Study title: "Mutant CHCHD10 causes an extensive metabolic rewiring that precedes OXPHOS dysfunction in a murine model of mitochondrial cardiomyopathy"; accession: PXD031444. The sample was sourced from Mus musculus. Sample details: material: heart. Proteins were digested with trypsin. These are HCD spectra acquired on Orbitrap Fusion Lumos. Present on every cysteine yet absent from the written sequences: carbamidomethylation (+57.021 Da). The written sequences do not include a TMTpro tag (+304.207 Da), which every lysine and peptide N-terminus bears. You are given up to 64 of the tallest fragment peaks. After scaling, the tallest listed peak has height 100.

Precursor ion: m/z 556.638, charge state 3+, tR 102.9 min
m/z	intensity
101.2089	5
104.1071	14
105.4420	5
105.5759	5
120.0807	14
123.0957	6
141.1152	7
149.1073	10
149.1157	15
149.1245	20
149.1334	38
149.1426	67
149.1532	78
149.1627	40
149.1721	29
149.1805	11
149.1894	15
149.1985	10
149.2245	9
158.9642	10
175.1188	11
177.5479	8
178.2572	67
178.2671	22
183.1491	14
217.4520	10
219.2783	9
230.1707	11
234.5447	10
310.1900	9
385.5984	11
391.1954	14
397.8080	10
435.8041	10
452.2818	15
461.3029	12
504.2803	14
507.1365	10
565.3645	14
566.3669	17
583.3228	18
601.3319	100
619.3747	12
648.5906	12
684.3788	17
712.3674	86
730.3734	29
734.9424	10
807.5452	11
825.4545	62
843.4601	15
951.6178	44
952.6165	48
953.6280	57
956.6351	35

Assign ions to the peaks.
imm F = 120.0807, y1+ = 175.1188, y3+ = 391.1954, b1+ = 452.2818, y4+ = 504.2803, b2+ = 583.3228, y5+ = 601.3319, a3+ = 684.3788, b3+ = 712.3674, y6+ = 730.3734, b4+ = 825.4545, y7+ = 843.4601

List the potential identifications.
FMELLEPLSER (0.99)

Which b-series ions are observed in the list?
b1, b2, b3 and b4.

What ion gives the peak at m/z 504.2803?
At m/z 504.2803 the ion is y4+, which denotes the last 4 residues (LSER), charge 1+.